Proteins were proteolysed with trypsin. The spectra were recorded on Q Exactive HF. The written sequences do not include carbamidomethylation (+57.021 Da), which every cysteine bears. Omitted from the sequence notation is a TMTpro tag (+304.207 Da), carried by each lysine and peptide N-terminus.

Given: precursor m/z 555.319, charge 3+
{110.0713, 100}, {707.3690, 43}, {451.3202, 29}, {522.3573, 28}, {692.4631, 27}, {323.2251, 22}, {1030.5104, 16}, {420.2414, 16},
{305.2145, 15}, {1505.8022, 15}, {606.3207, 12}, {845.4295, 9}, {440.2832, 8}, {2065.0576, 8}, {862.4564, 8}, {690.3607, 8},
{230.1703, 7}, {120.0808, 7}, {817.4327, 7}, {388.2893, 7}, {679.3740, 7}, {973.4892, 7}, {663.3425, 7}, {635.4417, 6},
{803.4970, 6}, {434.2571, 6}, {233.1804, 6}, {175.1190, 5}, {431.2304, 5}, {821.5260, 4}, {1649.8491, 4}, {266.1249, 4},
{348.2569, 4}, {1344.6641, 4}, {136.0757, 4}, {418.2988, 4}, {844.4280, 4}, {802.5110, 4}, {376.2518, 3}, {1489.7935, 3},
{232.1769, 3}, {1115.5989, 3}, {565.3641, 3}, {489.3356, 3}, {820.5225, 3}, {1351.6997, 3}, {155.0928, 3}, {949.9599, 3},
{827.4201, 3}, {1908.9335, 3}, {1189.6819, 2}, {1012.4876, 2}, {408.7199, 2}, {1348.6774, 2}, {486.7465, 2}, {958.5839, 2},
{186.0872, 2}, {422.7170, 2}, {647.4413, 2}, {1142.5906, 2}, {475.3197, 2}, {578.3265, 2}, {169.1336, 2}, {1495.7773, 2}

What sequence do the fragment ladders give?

Given a precursor m/z of 555.319 and a charge of 3+, the neutral mass equals 1662.935 Da.

Series: y; read from: C-terminus; start: water plus a proton (19.018):
y1 451.3202: +432.3024 = K(+304.21)
y2 522.3573: +71.0371 = A
y3 635.4417: +113.0844 = L/I
y4 692.4631: +57.0214 = G
y5 820.5225: +128.0594 = Q
Remaining mass between the last y ion and MH+: 843.42 = an unassigned stretch

b ions, from the N-terminus, starting at a proton (1.007):
b1 420.2414: +419.2341 = D with the terminal +304.21
b2 606.3207: +186.0793 = W
b3 707.3690: +101.0483 = T
b4 844.4280: +137.0590 = H
b(n) 1142.5906: +298.1626 = an unassigned stretch
From: last b ion; to: whole peptide (MH+ - H2O); difference: 503.34 = a gap, perhaps A + K(+304.21)

The matched peptide is DWTHQGIAK, calculated mass 1662.934 Da. Caveat: nothing in these steps tells L from I.

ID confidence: 0.99
Fragment assignments:
- y1, 451.3202
- y2, 522.3573
- y3, 635.4417
- y4, 692.4631
- y5, 820.5225
- b1, 420.2414
- b2, 606.3207
- b3, 707.3690
- b4, 844.4280
- b4^2, 422.7170
- b5^2, 486.7465
- b7, 1142.5906
- y5-NH3, 803.4970
- b6-NH3, 1012.4876
- a2, 578.3265
- a3, 679.3740
- internal QG, 186.0872
- internal HQ, 266.1249
- immonium H, 110.0713
- intact tag, 305.2145